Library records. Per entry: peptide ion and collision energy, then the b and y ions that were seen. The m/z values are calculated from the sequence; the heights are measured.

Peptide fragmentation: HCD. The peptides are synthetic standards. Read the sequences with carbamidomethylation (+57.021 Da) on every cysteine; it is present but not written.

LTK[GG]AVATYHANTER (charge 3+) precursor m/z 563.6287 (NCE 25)
175.119	6	y1+
215.139	19	b2+
364.178	18	y6++
405.209	1	y3+
445.709	8	y7++
457.277	15	b3+
496.233	8	y8++
519.252	11	y4+
528.314	6	b4+
531.752	33	y9++
550.298	10	b9++
581.286	31	y10++
585.817	4	b10++
590.289	30	y5+
616.805	99	y11++
627.382	4	b5+
642.838	2	b11++
698.420	3	b6+
727.348	16	y6+
737.873	100	y12++
757.884	3	b13++
788.397	46	y13++
799.467	4	b7+
890.411	6	y7+
962.531	4	b8+
991.459	3	y8+
1062.496	7	y9+
1232.602	2	y11+

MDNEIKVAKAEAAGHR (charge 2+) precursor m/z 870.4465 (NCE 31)
175.119	30	y1+
247.075	7	b2+
312.178	2	y2+
361.118	22	b3+
369.199	7	y3+
440.236	7	y4+
455.746	1	y9++
490.160	84	b4+
505.281	3	y10++
511.274	21	y5+
569.328	23	y11++
603.244	22	b5+
625.870	17	y12++
640.316	15	y6+
690.391	3	y13++
711.353	45	y7+
731.339	5	b6+
747.413	33	y14++
804.926	9	y15++
830.408	30	b7+
839.448	42	y8+
901.445	10	b8+
910.485	100	y9+
1009.554	69	y10+
1029.540	2	b9+
1100.577	2	b10+
1137.649	59	y11+
1229.620	3	b11+
1250.733	14	y12+
1379.775	1	y13+

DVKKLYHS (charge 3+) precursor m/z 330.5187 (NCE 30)
106.050	52	y1+
215.103	9	b2+
243.109	100	y2+
324.179	12	y5++
388.227	78	y6++
406.172	67	y3+
437.761	15	y7++
442.753	21	b7++
519.256	39	y4+
647.351	62	y5+
775.446	14	y6+

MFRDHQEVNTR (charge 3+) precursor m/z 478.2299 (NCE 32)
175.119	19	y1+
245.143	3	y4++
275.626	1	b4++
276.167	11	y2+
279.116	1	b2+
344.155	31	b5++
373.693	3	y6++
390.210	54	y3+
408.185	50	b6++
435.217	6	b3+
442.223	8	y7++
472.706	40	b7++
489.278	80	y4+
499.736	5	y8++
522.240	6	b8++
550.244	35	b4+
577.787	21	y9++
579.261	4	b9++
618.321	100	y5+
629.785	1	b10++
651.321	70	y10++
687.303	85	b5+
746.379	37	y6+
815.362	4	b6+
883.438	4	y7+
944.404	2	b7+
998.465	2	y8+

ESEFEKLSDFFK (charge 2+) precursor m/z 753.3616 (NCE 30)
147.113	41	y1+
217.082	31	b2+
346.124	35	b3+
493.193	9	b4+
580.803	22	y9++
622.235	17	b5+
645.324	21	y10++
688.840	21	y11++
884.488	100	y7+
1013.530	83	y8+
1160.599	70	y9+
1289.641	17	y10+

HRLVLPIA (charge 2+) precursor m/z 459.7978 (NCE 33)
203.139	3	y2+
253.664	4	b4++
294.167	3	b2+
300.192	10	y3+
310.206	30	b5++
358.732	50	b6++
407.251	2	b3+
413.276	1	y4+
415.274	2	b7++
506.320	13	b4+
619.404	100	b5+
716.457	1	b6+
829.541	2	b7+

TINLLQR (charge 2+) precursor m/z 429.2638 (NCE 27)
175.119	4	y1+
215.139	16	b2+
303.178	5	y2+
329.182	6	b3+
416.262	13	y3+
442.266	1	b4+
529.346	12	y4+
643.389	100	y5+
756.473	2	y6+

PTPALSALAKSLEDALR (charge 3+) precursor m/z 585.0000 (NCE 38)
175.119	22	y1+
199.108	44	b2+
288.203	3	y2+
359.240	48	y3+
367.198	3	b4+
466.264	10	y8++
474.267	20	y4+
501.783	6	y9++
519.303	4	b11++
558.325	9	y10++
593.843	9	y11++
603.310	21	y5+
637.359	22	y12++
638.351	6	b7+
693.901	23	y13++
716.394	25	y6+
729.420	18	y14++
777.946	25	y15++
803.426	100	y7+
828.470	4	y16++
931.521	53	y8+
1002.558	67	y9+
1115.642	30	y10+
1186.679	17	y11+
1273.711	28	y12+
1386.795	8	y13+
1457.832	3	y14+

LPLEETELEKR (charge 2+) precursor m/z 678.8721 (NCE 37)
175.119	54	y1+
211.144	70	b2+
303.214	34	y2+
324.228	5	b3+
432.257	4	y3+
453.271	5	b4+
517.262	4	y8++
545.341	23	y4+
573.804	13	y9++
622.330	36	y10++
674.383	21	y5+
775.431	48	y6+
904.473	53	y7+
1033.516	100	y8+
1146.600	78	y9+
1243.653	14	y10+

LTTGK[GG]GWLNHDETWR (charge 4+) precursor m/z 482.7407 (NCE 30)
175.119	8	y1+
215.139	26	b2+
361.198	4	y2+
422.191	26	y6++
462.246	10	y3+
479.212	28	y7++
519.252	18	y11+++
535.754	42	y8++
538.259	8	y12+++
571.941	29	y13+++
585.281	11	b14+++
591.289	18	y4+
605.624	13	y14+++
628.794	21	y9++
657.305	100	y10++
706.315	34	y5+
778.374	27	y11++
806.884	37	y12++
843.374	18	y6+
857.408	7	y13++
957.417	15	y7+
1070.501	5	y8+
1313.602	3	y10+

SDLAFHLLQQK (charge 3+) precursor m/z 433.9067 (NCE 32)
147.113	29	y1+
203.066	63	b2+
275.171	29	y2+
316.150	5	b3+
383.732	100	y6++
403.230	19	y3+
457.266	38	y7++
492.785	36	y8++
516.314	68	y4+
549.327	21	y9++
606.840	8	y10++
629.398	84	y5+
766.457	48	y6+
913.525	19	y7+
984.562	11	y8+